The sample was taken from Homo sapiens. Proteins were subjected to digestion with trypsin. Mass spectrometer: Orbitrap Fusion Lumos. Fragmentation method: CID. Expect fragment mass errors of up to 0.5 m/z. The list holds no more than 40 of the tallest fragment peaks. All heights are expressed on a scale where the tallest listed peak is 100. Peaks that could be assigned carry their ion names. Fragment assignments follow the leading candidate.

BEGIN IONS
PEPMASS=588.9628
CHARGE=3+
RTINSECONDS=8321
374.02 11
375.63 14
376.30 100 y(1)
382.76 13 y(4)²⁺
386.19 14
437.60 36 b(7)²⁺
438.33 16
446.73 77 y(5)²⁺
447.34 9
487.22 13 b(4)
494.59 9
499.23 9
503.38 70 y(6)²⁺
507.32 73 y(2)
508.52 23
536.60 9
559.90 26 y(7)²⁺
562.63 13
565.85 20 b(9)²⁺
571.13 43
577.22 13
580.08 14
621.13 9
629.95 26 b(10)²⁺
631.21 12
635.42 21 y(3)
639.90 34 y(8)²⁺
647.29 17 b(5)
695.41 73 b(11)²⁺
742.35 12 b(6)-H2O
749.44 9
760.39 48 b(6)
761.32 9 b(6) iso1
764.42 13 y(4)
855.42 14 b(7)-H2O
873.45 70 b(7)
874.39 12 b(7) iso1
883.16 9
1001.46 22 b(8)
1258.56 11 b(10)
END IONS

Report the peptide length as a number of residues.
Residues: 12.

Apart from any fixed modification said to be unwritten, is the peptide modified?
Yes (carbamidomethylation on C5 and a TMT 6/10/11-plex tag on K12).

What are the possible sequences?
EDLEC[Carbamidomethyl]LIQEQMK[TMT6plex]
Conf.: almost certain

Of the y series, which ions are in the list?
y1, y2, y3, y4, y5, y6, y7 and y8.